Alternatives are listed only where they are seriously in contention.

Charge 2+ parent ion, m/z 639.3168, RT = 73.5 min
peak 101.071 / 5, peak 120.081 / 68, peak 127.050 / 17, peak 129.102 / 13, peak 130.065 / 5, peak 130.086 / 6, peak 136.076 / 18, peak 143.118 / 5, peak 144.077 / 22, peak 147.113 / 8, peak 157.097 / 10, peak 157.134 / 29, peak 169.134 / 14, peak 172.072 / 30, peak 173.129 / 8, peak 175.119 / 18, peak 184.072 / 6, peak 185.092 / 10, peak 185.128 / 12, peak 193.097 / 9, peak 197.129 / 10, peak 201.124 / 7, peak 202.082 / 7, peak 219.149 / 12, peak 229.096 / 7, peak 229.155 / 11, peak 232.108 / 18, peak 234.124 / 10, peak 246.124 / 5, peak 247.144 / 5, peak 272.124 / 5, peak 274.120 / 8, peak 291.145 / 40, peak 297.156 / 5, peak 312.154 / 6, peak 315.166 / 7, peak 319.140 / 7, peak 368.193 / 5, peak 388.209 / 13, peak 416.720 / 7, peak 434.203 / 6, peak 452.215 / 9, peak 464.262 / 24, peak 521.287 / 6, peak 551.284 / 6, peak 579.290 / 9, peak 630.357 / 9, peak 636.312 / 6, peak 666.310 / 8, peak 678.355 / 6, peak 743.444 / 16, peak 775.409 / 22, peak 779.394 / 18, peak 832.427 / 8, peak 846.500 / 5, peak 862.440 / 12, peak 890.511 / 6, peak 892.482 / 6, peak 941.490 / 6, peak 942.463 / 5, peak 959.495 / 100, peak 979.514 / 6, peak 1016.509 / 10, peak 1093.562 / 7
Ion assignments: nothing assigned
Best candidate: unidentified
Observed mass: 1276.619 Da

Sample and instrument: Organisms in this study: Mycobacterium tuberculosis and Homo sapiens. The protease used was trypsin. The peptide ions were fragmented by HCD; the mass spectrometer was Q Exactive.